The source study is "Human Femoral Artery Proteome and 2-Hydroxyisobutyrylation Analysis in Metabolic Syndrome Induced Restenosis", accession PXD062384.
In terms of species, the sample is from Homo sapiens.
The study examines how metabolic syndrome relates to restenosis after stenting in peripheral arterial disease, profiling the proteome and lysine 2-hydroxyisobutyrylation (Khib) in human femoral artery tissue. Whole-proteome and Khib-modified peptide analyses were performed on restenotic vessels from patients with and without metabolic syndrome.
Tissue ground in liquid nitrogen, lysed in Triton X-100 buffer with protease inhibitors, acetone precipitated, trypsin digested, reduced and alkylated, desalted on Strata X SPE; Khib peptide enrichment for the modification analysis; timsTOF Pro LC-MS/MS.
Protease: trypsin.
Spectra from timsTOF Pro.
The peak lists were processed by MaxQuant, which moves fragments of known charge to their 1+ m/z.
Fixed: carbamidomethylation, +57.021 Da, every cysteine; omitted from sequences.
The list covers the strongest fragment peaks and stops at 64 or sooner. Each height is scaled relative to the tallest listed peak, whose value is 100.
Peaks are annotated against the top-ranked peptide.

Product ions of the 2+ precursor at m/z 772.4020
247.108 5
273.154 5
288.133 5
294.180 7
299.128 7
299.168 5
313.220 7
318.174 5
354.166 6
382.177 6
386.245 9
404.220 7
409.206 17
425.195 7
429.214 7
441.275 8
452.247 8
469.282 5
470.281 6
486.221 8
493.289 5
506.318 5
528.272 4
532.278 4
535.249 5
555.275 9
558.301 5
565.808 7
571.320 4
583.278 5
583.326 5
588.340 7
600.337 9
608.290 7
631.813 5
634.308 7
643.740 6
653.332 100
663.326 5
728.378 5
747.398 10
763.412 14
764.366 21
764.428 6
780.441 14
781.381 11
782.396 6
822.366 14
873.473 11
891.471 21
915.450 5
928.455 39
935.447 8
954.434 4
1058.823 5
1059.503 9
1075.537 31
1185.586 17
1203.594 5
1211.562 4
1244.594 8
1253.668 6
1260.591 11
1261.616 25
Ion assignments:
- 294.180: y2
- 299.168: internal LGQ
- 409.206: y3
- 452.247: b5-NH3
- 469.282: b5
- 653.332: y5
- 763.412: b7
- 764.366: y6-NH3
- 781.381: y6
- 873.473: b8-H2O
- 891.471: b8
- 928.455: y7
- 1075.537: y8
- 1185.586: y9-H2O
- 1203.594: y9
- 1260.591: y10
Peptide: GLLGQFFQPFDFK
Est. probability: 99%
Competing matches: -
Mods: none; Theoretical neutral mass: 1542.7871 Da; Precursor mass error: +1.5 ppm; Intensity explained: 49%; Bonds covered: 8 of 12; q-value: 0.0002; Protein match: Inter-alpha-trypsin inhibitor heavy chain H3 (ITIH3, Q06033); Residues: 808-820; Organism: Homo sapiens; Residues the ladder does not order: G1-L3, P9-F10, F12-K13